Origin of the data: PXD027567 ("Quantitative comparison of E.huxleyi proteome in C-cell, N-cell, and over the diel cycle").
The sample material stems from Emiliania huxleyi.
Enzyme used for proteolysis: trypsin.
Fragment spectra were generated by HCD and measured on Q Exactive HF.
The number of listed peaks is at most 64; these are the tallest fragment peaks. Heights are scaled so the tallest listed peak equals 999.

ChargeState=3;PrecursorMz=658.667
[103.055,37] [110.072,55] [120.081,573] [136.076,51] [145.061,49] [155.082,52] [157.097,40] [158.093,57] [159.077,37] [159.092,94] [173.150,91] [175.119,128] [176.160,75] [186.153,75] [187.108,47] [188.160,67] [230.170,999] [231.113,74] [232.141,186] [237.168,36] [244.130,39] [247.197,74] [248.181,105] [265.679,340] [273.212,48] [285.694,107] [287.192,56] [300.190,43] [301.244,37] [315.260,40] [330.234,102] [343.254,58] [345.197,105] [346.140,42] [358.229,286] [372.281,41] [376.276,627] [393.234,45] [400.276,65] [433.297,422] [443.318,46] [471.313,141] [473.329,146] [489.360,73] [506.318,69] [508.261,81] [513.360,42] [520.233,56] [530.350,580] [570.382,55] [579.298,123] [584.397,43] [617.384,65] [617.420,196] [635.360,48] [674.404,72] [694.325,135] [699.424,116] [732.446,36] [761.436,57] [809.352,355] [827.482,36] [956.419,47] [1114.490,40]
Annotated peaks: Imm-F 120.081, Imm-Y 136.076, internal-SG 145.061, internal-PG 155.082, internal-GV 157.097, internal-TG 159.077, internal-VS 187.108, intact tag 230.170, internal-GVS 244.130, y3++ 265.679, y4-H2O++ 300.190, b1 345.197, y1 376.276, y2 433.297, b2 508.261, y3 530.350, b3 579.298, y4 617.384, y5 674.404, b4 694.325, y6 761.436, b5 809.352, b6 956.419, b8 1114.490
Assignment: [TMT6plex]-DYADDFTGVSGSPGK[TMT6plex]
Probability correct: 0.99
PTMs: a TMT 6/10/11-plex tag on the N-terminus and a TMT 6/10/11-plex tag on K15 | Chemical formula: C81[13C]8H134N18[15N]2O30 | Share of listed intensity explained: 61% | Residues the ladder does not order: T7-G8